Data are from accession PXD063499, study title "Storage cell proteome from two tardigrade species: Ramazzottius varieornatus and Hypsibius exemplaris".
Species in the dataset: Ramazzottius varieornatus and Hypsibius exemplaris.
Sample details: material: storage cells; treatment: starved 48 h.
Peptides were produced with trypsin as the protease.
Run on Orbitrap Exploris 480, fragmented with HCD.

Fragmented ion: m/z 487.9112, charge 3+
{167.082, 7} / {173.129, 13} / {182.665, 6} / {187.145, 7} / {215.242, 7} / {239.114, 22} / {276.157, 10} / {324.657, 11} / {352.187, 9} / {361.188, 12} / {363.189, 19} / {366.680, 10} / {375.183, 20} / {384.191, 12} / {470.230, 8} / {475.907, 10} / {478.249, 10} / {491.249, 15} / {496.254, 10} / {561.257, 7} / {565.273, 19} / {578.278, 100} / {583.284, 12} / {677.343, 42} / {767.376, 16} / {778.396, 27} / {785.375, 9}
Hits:
1) HTISGSTTVSQSEK, probability 99%
PTMs: none | Elemental formula: C59H100N18O25 | Theoretical neutral mass: 1460.7107 Da | Explained intensity: 73% | Cleavages seen: 9 of 13 | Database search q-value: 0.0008 | Source protein: CAHS8 (RvY_03957-1, A0A1D1UQN2) | Protein positions: 203-216
Peak annotations: 578.278 = y5 | 677.343 = y6 | 778.396 = y7 | 239.114 = b2 | 363.189 = y3 | 565.273 = b6-H2O | 767.376 = b8-H2O | 491.249 = y4 | 384.191 = b8-H2O++ | 583.284 = b6 | 276.157 = y2 | 478.249 = b5-H2O | 496.254 = b5 | 785.375 = b8 | 561.257 = y5-NH3